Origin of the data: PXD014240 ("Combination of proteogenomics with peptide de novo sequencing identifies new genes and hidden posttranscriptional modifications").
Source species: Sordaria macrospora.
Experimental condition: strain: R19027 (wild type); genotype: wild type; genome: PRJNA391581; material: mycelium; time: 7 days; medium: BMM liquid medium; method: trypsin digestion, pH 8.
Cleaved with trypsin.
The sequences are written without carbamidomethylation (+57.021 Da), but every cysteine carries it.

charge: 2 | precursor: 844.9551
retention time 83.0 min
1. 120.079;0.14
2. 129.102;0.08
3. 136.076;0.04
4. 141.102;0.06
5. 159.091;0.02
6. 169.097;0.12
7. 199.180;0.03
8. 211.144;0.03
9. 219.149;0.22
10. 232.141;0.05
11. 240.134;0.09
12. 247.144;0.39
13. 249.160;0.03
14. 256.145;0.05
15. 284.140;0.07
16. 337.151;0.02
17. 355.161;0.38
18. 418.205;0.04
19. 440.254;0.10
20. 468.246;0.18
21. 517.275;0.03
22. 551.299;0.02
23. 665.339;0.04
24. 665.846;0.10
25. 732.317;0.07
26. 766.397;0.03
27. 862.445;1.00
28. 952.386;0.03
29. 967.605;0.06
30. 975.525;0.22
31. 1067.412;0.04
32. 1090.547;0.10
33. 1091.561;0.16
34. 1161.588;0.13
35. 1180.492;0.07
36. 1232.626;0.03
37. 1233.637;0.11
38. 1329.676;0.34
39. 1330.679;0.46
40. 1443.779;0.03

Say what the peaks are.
[(232.14, "y2 +GR"), (418.21, "y4 +GE"), (517.28, "y5 +V"), (862.45, "y8 +PTF"), (975.53, "y9 +I"), (1090.55, "y10 +D"), (1161.59, "y11 +A"), (1232.63, "y12 +A"), (1329.68, "y13 +P"), (665.34, "y13^2"), (247.14, "b2 +VF"), (219.15, "a2"), (141.10, "internal PA-CO"), (169.10, "internal PA"), (211.14, "internal LP"), (240.13, "internal PAA"), (355.16, "internal PAAD"), (468.25, "internal PAADI"), (120.08, "imm F"), (1330.68, "y13 13C")]

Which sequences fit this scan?
VFLPAADIPTFVGEGR (99%)

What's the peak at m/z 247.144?
m/z 247.144 is due to b2, that is, the first 2 residues (VF), charge 1+.

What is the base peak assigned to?
It is y8 at m/z 862.445: the last 8 residues (PTFVGEGR), charge 1+.

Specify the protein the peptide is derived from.
ATP phosphoribosyltransferase (SMACR_02770, A0A8S8ZZE3), residues 55 to 70.

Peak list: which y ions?
y2, y4, y5, y8, y9, y10, y11, y12 and y13.